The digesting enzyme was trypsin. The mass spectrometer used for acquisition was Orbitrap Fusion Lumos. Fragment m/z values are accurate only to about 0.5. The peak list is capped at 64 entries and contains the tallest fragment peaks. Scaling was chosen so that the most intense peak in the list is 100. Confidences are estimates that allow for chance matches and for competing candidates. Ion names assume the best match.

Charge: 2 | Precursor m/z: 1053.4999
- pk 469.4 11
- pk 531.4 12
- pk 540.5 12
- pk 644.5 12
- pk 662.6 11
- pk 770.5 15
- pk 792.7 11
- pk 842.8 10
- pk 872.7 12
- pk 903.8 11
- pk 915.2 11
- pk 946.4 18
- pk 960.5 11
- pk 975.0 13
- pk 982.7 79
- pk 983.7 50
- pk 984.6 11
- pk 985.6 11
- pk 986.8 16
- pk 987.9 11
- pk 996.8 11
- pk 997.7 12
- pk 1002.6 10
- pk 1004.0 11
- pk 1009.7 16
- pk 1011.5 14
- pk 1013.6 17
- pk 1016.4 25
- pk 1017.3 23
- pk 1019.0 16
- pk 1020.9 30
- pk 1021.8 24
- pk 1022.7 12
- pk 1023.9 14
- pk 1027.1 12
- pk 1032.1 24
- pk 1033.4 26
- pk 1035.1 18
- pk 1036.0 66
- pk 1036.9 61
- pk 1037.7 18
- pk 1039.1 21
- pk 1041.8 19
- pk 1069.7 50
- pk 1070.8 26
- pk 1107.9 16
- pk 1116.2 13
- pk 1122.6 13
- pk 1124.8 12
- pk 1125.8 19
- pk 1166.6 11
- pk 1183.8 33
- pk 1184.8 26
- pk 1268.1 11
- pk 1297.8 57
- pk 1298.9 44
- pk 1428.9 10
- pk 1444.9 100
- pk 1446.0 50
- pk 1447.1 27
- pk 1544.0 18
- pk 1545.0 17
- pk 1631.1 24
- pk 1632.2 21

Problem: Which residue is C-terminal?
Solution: R, arginine.

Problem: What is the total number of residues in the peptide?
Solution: 18 residues.

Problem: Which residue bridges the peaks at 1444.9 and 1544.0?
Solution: The gap comes to 99.1. The residue that fits is valine (V), residue mass 99.1.

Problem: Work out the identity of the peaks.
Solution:
469.4	y3+
540.5	y4+
770.5	y6+
982.7	y8+
1069.7	y9+
1183.8	y10+
1297.8	y11+
1444.9	y12+
1544.0	y13+
1631.1	y14+
872.7	y15++
946.4	y16++
662.6	b6+
1124.8	b10+
644.5	b6-H2O+
1009.7	a9+
983.7	y8+ isotope
1070.8	y9+ isotope
1184.8	y10+ isotope
1298.9	y11+ isotope
1446.0	y12+ isotope
1545.0	y13+ isotope
1632.2	y14+ isotope

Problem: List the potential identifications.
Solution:
* SQFLSVFNNSPDETAFFR (confidence 99%)

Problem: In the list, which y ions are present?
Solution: y3, y4, y6, y8, y9, y10, y11, y12, y13, y14, y15 and y16.

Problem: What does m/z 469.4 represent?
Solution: m/z 469.4 = y3+; the last 3 residues (FFR), charge 1+.

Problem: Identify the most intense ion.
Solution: m/z: 1444.9 | Ion: y12+ | Description: the last 12 residues (FNNSPDETAFFR), charge 1+

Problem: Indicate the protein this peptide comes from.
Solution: Protein transport protein SEC23 (SELMODRAFT_107900, D8S3I7), residues 590 to 607; number of other genes with the same peptide: 1.